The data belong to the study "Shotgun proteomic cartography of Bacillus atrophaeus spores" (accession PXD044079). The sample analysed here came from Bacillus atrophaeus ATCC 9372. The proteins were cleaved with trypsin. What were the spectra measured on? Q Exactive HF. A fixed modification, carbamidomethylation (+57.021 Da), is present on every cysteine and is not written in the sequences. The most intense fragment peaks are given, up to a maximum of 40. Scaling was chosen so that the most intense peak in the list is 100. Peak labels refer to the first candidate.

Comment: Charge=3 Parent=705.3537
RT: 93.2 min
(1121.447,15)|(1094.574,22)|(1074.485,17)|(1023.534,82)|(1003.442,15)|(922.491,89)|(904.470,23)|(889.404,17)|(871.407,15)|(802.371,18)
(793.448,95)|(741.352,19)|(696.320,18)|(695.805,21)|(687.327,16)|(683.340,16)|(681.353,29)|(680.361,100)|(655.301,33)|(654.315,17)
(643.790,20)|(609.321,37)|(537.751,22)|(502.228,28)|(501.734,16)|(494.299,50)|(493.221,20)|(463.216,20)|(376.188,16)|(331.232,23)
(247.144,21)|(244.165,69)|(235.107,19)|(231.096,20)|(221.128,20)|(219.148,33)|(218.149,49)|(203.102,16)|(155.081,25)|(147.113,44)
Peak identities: 680.361 is y6; 793.448 is y7; 922.491 is y8; 1023.534 is y9; 494.299 is y4; 218.149 is y2; 147.113 is y1; 609.321 is y5; 655.301 is b6-17; 502.228 is b9-17(2+); 904.470 is y8-18; 331.232 is y3; 1094.574 is y10; 537.751 is b10-17(2+); 463.216 is int. LADY; 231.096 is int. TE; 235.107 is int. FS; 802.371 is b7-17; 889.404 is b8-17; 1074.485 is b10-17; 654.315 is b6-18; 501.734 is b9-18(2+); 203.102 is int. TE-28; 1003.442 is b9-17
Putative peptide: QATKQDFSNATELADYLAK
Conf.: very strong
Alternative assignments: none close
Modified residues: none
Elemental formula: C92H144N24O33
Error: +3.1 ppm
Cleavages seen: 10 of 18
Protein match: Argininosuccinate lyase (argH, A0ABM5M037)
Location: 358-376
Organism: Bacillus atrophaeus
Observed mass: 2113.039 Da